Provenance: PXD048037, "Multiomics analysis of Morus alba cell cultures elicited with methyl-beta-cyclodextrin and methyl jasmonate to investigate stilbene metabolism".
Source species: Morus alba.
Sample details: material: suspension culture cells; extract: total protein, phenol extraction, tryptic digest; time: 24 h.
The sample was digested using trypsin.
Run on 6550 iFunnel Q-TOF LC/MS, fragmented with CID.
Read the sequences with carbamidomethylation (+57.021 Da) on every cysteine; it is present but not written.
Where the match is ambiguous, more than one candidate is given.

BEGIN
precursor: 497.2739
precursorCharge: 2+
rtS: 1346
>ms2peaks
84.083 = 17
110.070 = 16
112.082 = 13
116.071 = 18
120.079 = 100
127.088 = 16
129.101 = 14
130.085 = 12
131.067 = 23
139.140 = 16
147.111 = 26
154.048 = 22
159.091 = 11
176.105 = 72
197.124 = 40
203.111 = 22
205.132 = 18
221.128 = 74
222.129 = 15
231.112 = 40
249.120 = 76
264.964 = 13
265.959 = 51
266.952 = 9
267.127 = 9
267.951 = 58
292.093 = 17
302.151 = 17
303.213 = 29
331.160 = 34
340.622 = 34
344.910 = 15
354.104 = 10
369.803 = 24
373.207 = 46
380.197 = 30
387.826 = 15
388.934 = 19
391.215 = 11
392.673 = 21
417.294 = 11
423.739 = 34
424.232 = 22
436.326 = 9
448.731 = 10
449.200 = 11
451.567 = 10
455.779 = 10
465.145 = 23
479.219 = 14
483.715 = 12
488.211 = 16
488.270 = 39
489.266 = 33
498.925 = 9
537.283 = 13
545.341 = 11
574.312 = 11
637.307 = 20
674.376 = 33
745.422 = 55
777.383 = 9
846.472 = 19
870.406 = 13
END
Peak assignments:
m/z 147.111: y1 +K
m/z 303.213: y2 +R
m/z 545.341: y4 +EL
m/z 674.376: y5 +E
m/z 745.422: y6 +A
m/z 373.207: y6^2
m/z 846.472: y7 +T
m/z 423.739: y7^2
m/z 249.120: b2 +FT
m/z 449.200: b4 +AE
m/z 129.101: y1-H2O
m/z 130.085: y1-NH3
m/z 231.112: b2-H2O
m/z 302.151: b3-H2O
m/z 221.128: a2
m/z 488.270: parent-H2O^2
m/z 120.079: immonium F
Top candidate: FTAEELRK
P(correct): 0.99
Chemical formula: C44H72N12O14
Calculated mass: 992.5291 Da
Mass error: +4.2 ppm
Bond coverage: 6 of 7
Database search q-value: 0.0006
Precursor neutral mass: 992.533 Da